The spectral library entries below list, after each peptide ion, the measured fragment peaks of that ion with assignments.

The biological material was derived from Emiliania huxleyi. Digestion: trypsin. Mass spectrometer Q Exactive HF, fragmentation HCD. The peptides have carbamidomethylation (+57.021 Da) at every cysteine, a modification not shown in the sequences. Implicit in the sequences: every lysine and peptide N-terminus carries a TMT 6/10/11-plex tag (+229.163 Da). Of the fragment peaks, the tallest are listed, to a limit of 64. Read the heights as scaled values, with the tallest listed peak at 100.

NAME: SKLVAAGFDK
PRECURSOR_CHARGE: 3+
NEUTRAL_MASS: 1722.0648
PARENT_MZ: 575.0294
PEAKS
	{102.055, 4}
	{110.072, 8}
	{115.087, 5}
	{116.071, 4}
	{120.081, 17} F immonium
	{136.076, 9}
	{158.093, 8}
	{173.129, 4}
	{173.150, 6}
	{175.119, 31}
	{176.160, 6}
	{185.092, 6}
	{186.153, 7}
	{188.160, 8}
	{201.124, 3}
	{213.087, 5}
	{218.150, 3}
	{226.119, 5}
	{229.167, 3}
	{230.170, 100} whole tag
	{231.098, 60}
	{233.129, 5}
	{248.181, 14}
	{267.173, 5}
	{273.213, 3}
	{284.705, 5}
	{301.208, 8}
	{315.260, 4}
	{317.203, 4} b1
	{317.698, 4}
	{323.736, 9}
	{331.218, 7}
	{337.734, 8} b2++
	{343.254, 7}
	{359.213, 18}
	{376.150, 5}
	{376.276, 43} y1
	{380.278, 14}
	{383.204, 4}
	{394.276, 14} b3++
	{400.231, 6}
	{400.275, 3}
	{414.292, 6}
	{429.813, 10}
	{433.298, 4}
	{443.810, 15} b4++
	{447.313, 3}
	{472.297, 17}
	{473.328, 4}
	{479.329, 9} b5++
	{491.303, 3} y2
	{501.324, 3}
	{515.338, 3}
	{543.335, 21}
	{543.357, 3} b7++
	{571.366, 3}
	{572.361, 4}
	{578.306, 4}
	{614.370, 5}
	{643.397, 3}
	{645.356, 5}
	{695.392, 4} y4
	{783.477, 3}
	{837.467, 3} y6
$$$$
Assignment confidence: 99%

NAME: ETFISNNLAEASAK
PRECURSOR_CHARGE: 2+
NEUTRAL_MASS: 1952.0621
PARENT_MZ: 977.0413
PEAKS
	{104.864, 1}
	{120.081, 4} F immonium
	{173.150, 9}
	{175.119, 1}
	{175.156, 1}
	{176.160, 6}
	{186.153, 12}
	{188.160, 8}
	{201.087, 1} internal-AE
	{202.082, 4} internal-SN
	{221.129, 4}
	{229.167, 4}
	{230.170, 100} whole tag
	{233.346, 2}
	{247.197, 2}
	{248.181, 5}
	{263.192, 1}
	{301.208, 2}
	{331.218, 22} a1
	{343.255, 2}
	{356.145, 2}
	{358.209, 1}
	{359.213, 46} b1
	{359.249, 1} y1-NH3
	{376.276, 31} y1
	{416.235, 9}
	{416.270, 1}
	{432.266, 11} a2
	{442.250, 7} b2-H2O
	{447.314, 17} y2
	{460.261, 37} b2
	{516.335, 2} y3-H2O
	{518.646, 1}
	{534.346, 16} y3
	{535.308, 4}
	{544.274, 1}
	{559.330, 2}
	{560.335, 3}
	{563.303, 6}
	{578.330, 1}
	{579.335, 21} a3
	{589.318, 2} b3-H2O
	{605.382, 19} y4
	{607.329, 39} b3
	{692.418, 7} a4
	{720.413, 14} b4
	{734.425, 7} y5
	{789.437, 1} b5-H2O
	{805.461, 7} y6
	{807.444, 6} b5
	{903.478, 2} b6-H2O
	{918.546, 5} y7
	{921.486, 3} b6
	{968.526, 2} prec-NH3++
	{969.027, 5}
	{1018.507, 1} b7-NH3
	{1035.529, 6} b7
	{1061.353, 1}
	{1065.383, 1}
	{1219.657, 1} b9
	{1410.166, 3}
	{1410.269, 6}
	{1419.720, 1} b11
	{1832.316, 1}
$$$$
Assignment confidence: 99%

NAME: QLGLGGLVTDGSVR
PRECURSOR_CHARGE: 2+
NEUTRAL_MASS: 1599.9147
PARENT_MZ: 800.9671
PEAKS
	{115.087, 3}
	{116.071, 5}
	{136.076, 2}
	{142.098, 3}
	{143.118, 1}
	{158.093, 11} y1-NH3
	{159.113, 2}
	{172.072, 1}
	{173.150, 9}
	{175.119, 37} y1
	{175.157, 2}
	{176.160, 9}
	{183.113, 1}
	{186.153, 6}
	{188.160, 8}
	{198.124, 2}
	{215.114, 2}
	{217.082, 2} internal-TD
	{226.119, 7}
	{228.135, 2} internal-GLG
	{229.155, 2}
	{229.167, 5}
	{230.171, 73} whole tag
	{242.078, 1} internal-DGS-H2O
	{247.197, 16}
	{248.181, 4}
	{257.161, 5} y2-NH3
	{260.088, 1} internal-DGS
	{273.213, 2}
	{274.188, 5} y2
	{296.198, 1}
	{298.208, 1}
	{330.234, 31} a1
	{343.125, 2}
	{349.724, 2}
	{357.226, 1}
	{358.229, 65} b1
	{376.276, 6}
	{400.231, 7} y4-H2O
	{401.215, 6} y4-NH3
	{418.241, 100} y4
	{443.319, 8} a2
	{471.314, 17} b2
	{483.330, 1}
	{528.335, 23} b3
	{613.425, 5} a4
	{634.315, 1} y6
	{641.419, 10} b4
	{698.440, 2} b5
	{733.385, 1} y7
	{755.462, 12} b6
	{840.550, 4} a7
	{868.547, 15} b7
	{903.489, 1} y9
	{960.514, 11} y10
	{967.613, 7} b8
	{1068.665, 1} b9
	{1073.598, 1} y11
	{1130.618, 4} y12
	{1183.689, 3} b10
	{1243.700, 4} y13
	{1409.278, 8}
	{1443.792, 3}
	{1614.809, 1}
$$$$
Assignment confidence: 99%

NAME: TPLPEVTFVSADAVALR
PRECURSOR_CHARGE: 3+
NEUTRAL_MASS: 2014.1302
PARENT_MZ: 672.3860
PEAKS
	{103.055, 8}
	{120.081, 94} F immonium
	{136.076, 5}
	{157.134, 4}
	{158.093, 8} y1-NH3
	{159.092, 4}
	{169.134, 7}
	{171.113, 4} internal-AV
	{175.119, 32} y1
	{183.113, 12} internal-VT-H2O
	{183.150, 4}
	{184.097, 5}
	{187.108, 4} internal-VS
	{197.129, 4}
	{199.108, 13} internal-PE-CO
	{200.642, 5}
	{201.124, 6} internal-VT
	{219.150, 10}
	{221.129, 19} internal-TF-CO
	{227.103, 41} internal-PE
	{230.171, 42} whole tag
	{233.150, 4}
	{247.129, 5}
	{248.181, 6}
	{249.124, 8} internal-TF
	{271.176, 5} y2-NH3
	{279.134, 4}
	{280.166, 4}
	{286.140, 6} internal-DAV
	{287.192, 6}
	{288.203, 8} y2
	{298.176, 5}
	{303.223, 5} a1
	{304.151, 4}
	{319.708, 5}
	{326.172, 5} internal-PEV
	{331.218, 27} b1
	{342.214, 6} y3-NH3
	{359.240, 11} y3
	{376.276, 10}
	{384.229, 5}
	{384.245, 6}
	{391.198, 5}
	{409.208, 29}
	{458.309, 8} y4
	{475.282, 6}
	{477.324, 6}
	{484.287, 6}
	{513.360, 17} a3
	{528.335, 5}
	{529.346, 31} y5
	{541.355, 100} b3
	{627.403, 5}
	{644.345, 7}
	{644.373, 9} y6
	{686.392, 6}
	{715.410, 7} y7
	{739.455, 4} a5
	{767.451, 31} b5
	{802.445, 17} y8
	{866.519, 4} b6
	{901.510, 9} y9
	{949.557, 16} b7-H2O
	{967.566, 4} b7
$$$$
Assignment confidence: 99%

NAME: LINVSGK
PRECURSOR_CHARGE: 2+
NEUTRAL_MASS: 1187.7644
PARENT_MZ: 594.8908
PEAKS
	{102.055, 1}
	{110.072, 4}
	{115.087, 2}
	{120.081, 4}
	{133.086, 5}
	{136.076, 5}
	{158.093, 2}
	{159.092, 3}
	{169.098, 2}
	{173.150, 6}
	{175.119, 8}
	{175.157, 4}
	{176.160, 5}
	{186.153, 6}
	{188.160, 8}
	{212.103, 2}
	{228.135, 2}
	{229.167, 4}
	{229.187, 2}
	{230.171, 100} whole tag
	{245.181, 2}
	{247.197, 2}
	{248.181, 10}
	{271.060, 2}
	{273.213, 3}
	{284.125, 2}
	{288.204, 2}
	{301.208, 6}
	{312.669, 1}
	{315.260, 18} a1
	{317.202, 2}
	{329.239, 1}
	{331.218, 1}
	{343.255, 33} b1
	{358.229, 2}
	{376.276, 14} y1
	{400.276, 2}
	{414.292, 2}
	{428.344, 4} a2
	{430.287, 1}
	{433.298, 7} y2
	{444.302, 3}
	{447.313, 8}
	{456.339, 9} b2
	{463.309, 1}
	{496.272, 1}
	{520.330, 10} y3
	{528.335, 1}
	{542.387, 1} a3
	{543.371, 2}
	{555.407, 1}
	{561.324, 2}
	{570.382, 9} b3
	{619.398, 3} y4
	{624.331, 2}
	{641.455, 2} a4
	{669.451, 3} b4
	{673.446, 3}
	{733.442, 4} y5
	{741.473, 1}
	{846.527, 5} y6
	{1030.649, 3}
	{1031.648, 3}
	{1033.656, 4}
$$$$
Assignment confidence: 99%